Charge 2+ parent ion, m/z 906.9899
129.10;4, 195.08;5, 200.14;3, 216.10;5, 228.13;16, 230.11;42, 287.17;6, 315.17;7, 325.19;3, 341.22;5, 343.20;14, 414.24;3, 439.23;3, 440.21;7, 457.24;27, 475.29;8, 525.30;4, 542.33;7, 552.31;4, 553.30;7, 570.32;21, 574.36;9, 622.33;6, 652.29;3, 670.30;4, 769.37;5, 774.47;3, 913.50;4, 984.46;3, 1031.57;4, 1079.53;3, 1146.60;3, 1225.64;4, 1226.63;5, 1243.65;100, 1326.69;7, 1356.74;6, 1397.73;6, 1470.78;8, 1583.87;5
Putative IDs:
- TQLNIPDQETVVNTIK	0.99
PTMs: none
Chemical formula: C78H133N21O28
Error: +1.3 ppm
Share of listed intensity explained: 84%
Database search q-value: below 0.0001
Protein: Apolipophorin-III (A0A7M7G3C1)
Taxon: Nasonia vitripennis
Neutral mass: 1811.965 Da
Assignments: {"y11": 1243.65, "b2": 230.11, "b4": 457.24, "b5": 570.32, "internal LN": 228.13, "b3": 343.20, "y5": 574.36, "y13": 1470.78, "y4": 475.29, "b5-NH3": 553.30, "a5": 542.33, "b4-NH3": 440.21, "y12": 1356.74, "y11²⁺": 622.33, "y11-NH3": 1226.63, "internal LNI": 341.22, "y14": 1583.87, "y9": 1031.57, "y1-H2O": 129.10, "b5-H2O": 552.31, "internal PDQETV": 670.30, "y11-H2O": 1225.64, "y7": 774.47, "y10": 1146.60, "internal LN-CO": 200.14, "b4-H2O": 439.23, "b3-H2O": 325.19}
Likely co-fragmented peptide: SAGVVAGQEVAAVVAEEPK [z=2] - b3 216.10, b4 315.17, b5 414.24, y9 913.50, y13 1326.69, y14 1397.73

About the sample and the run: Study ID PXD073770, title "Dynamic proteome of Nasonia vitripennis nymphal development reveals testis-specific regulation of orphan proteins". Source species: Nasonia vitripennis. Enzyme: trypsin. Measurements were performed with Q Exactive HF as the instrument.